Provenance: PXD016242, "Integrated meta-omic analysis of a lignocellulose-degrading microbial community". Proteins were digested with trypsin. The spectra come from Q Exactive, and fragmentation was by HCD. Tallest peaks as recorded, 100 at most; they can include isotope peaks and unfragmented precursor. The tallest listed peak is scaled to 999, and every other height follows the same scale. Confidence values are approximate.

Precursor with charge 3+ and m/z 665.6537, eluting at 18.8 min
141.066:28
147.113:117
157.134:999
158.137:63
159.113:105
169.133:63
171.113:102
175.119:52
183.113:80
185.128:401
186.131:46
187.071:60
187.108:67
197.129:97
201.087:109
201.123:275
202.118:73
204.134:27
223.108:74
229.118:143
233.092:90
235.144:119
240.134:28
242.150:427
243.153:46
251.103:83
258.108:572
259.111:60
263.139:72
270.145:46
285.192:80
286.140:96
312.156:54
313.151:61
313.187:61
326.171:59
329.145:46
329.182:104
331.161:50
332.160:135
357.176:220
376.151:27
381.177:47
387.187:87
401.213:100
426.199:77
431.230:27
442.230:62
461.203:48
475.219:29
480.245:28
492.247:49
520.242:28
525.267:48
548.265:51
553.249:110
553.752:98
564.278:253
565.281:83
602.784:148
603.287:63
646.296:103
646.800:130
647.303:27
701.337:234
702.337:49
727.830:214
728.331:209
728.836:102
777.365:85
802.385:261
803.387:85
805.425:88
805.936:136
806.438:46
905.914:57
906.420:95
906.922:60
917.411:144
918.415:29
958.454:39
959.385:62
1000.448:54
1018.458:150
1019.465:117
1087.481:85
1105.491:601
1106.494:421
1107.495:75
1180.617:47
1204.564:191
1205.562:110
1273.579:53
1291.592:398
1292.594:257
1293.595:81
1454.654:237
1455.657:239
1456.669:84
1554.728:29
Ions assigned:
y1 +K	147.113
y3 +TH[Oxidation]	401.213
y4 +Y	564.278
y5 +H	701.337
y6 +T	802.385
y7 +D	917.411
y8 +T	1018.458
y9 +S	1105.491
y9^2	553.249
y10 +V	1204.564
y10^2	602.784
y11 +S	1291.592
y11^2	646.296
y12 +Y	1454.654
y12^2	727.830
y13^2 +V	777.365
y16^2 +GAE	905.914
b2 +AL	185.128
b3 +G	242.150
b4 +A	313.187
b5 +E	442.230
y8-H2O	1000.448
y9-H2O	1087.481
y11-H2O	1273.579
a2	157.134
a4	285.192
int. SV-CO	159.113
int. LG	171.113
int. SV	187.108
int. AE	201.087
int. EV-CO	201.123
int. YS-CO	223.108
int. EV	229.118
int. YS-H2O	233.092
int. VY-CO	235.144
int. YS	251.103
int. GAE	258.108
int. VY	263.139
int. GAEV	357.176
a2 isotope	158.137
b2 isotope	186.131
b3 isotope	243.153
int. GAE isotope	259.111
y9^2 isotope	553.752
y4 isotope	565.281
y10^2 isotope	603.287
y11^2 isotope	646.800
y11^2 2nd isotope	647.303
y5 isotope	702.337
y12^2 isotope	728.331
y12^2 2nd isotope	728.836
y6 isotope	803.387
y16^2 isotope	906.420
y16^2 2nd isotope	906.922
y7 isotope	918.415
y8 isotope	1019.465
y9 isotope	1106.494
y9 2nd isotope	1107.495
y10 isotope	1205.562
y11 isotope	1292.594
y11 2nd isotope	1293.595
y12 isotope	1455.657
y12 2nd isotope	1456.669
Leading candidate: ALGAEVYSVSTDTHYTH[Oxidation]K (confidence 0.90)
Formula: C87H131N23O31 | Share of listed intensity explained: 83% | Protein: Alkyl hydroperoxide reductase C (Cthe_1965, A3DGV4) | Residues: 63-80 | Protein's organism: Acetivibrio thermocellus | Measured neutral mass: 1993.939 Da